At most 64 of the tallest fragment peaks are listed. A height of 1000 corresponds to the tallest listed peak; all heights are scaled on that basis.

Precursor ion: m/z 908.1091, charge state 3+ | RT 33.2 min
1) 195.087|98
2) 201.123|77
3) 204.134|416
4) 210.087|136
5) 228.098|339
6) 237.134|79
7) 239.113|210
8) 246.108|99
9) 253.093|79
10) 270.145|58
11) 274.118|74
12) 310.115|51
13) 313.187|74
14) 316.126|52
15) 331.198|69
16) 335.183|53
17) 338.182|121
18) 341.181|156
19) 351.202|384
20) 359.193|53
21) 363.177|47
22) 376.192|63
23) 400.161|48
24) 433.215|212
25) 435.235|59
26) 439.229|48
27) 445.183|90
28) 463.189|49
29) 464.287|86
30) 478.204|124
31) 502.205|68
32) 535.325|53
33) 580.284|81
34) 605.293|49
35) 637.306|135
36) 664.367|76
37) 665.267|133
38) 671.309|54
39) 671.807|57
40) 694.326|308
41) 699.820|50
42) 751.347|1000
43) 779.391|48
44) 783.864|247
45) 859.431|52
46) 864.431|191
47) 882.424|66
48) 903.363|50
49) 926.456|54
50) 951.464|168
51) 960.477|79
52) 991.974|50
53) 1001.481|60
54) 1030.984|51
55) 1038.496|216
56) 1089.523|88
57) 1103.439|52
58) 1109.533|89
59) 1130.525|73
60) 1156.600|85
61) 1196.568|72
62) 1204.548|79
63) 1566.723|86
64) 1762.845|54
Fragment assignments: 204.134 y2 | 351.202 y3 | 464.287 y4 | 535.325 y5 | 664.367 y6 | 779.391 y7 | 926.456 y8 | 1089.523 y9 | 1204.548 y10 | 671.309 y11 2+ | 699.820 y12 2+ | 1566.723 y14 | 783.864 y14 2+ | 1762.845 y16 | 246.108 b3 | 359.193 b4 | 859.431 b8 | 960.477 b9 | 1156.600 b11 | 991.974 y18-H2O 2+ | 228.098 b3-H2O | 341.181 b4-H2O | 605.293 b6-H2O | 331.198 a4 | 310.115 internal GHD | 338.182 internal TVH | 363.177 internal PAGH | 435.235 internal VHTP | 439.229 internal TVHT | 478.204 internal PAGHD | 671.807 y11 2+ M+1
Proposed peptide: ASSLYTVHTPVPAGHDYFDEALFGK
Est. probability: 99%
Next best: -
Mods: none
Formula: C126H180N30O38
Precursor error: -0.7 ppm
Intensity explained: 44%
Backbone bonds with an ion: 16 of 24
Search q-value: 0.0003
Order not fixed by the main ion series: A1-S3, Y5-H8, P10-V11, P12-A13, G24-K25

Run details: The protease here was trypsin. Tandem mass spectra were obtained on Q Exactive by means of HCD fragmentation.